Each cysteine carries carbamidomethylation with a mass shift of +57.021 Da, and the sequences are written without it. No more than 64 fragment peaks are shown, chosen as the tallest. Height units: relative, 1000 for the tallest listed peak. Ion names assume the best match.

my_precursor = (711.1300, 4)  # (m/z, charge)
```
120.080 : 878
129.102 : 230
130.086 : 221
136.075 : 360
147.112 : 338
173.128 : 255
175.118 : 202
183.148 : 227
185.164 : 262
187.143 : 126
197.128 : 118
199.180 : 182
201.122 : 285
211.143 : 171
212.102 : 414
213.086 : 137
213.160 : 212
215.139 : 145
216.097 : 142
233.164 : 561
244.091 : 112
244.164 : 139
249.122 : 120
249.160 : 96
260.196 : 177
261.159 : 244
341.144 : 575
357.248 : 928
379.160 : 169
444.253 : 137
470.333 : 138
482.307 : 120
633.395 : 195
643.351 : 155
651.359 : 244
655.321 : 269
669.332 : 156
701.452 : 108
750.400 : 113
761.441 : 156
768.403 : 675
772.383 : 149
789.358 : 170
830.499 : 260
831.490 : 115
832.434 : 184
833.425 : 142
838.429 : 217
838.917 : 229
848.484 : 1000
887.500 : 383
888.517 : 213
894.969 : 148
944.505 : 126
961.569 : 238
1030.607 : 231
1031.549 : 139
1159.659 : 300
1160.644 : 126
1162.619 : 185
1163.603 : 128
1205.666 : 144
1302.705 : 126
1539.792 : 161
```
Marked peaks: 848.484 = y7 | 357.248 = y3 | 120.080 = immonium F | 768.403 = b7 | 341.144 = internal EPN | 233.164 = internal LF-28 | 212.102 = internal PN | 136.075 = immonium Y | 147.112 = y1 | 201.122 = b2 | 173.128 = a2 | 651.359 = y11^2+ | 261.159 = internal LF | 961.569 = y8 | 129.102 = y1-18 | 183.148 = internal LP-28 | 130.086 = y1-17 | 633.395 = y5 | 1162.619 = b11 | 260.196 = y2 | 211.143 = internal LP | 379.160 = internal SQY | 1539.792 = b14 | 669.332 = b6 | 216.097 = internal SQ | 470.333 = y4 | 944.505 = b9-18 | 249.122 = internal FT | 197.128 = internal VP | 750.400 = b7-18 | 244.091 = internal NE
Proposed peptides:
#1 ISSLMHVPPSLFTEPNEISQYLPIK via the M+1 peak - 90%
Calculated monoisotopic mass: 2839.4830 Da
Intensity explained: 63%
Protein: TIP41-like protein (TIPRL, O75663)
Protein positions: 221-245
Organism: Homo sapiens
Residues the ladder does not order: I1-S2, S3-H6, P8-L11, F12-E14, P15-E17, S19-Q20

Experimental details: The sample material stems from Homo sapiens. The digest was prepared with trypsin. Fragmentation type: HCD.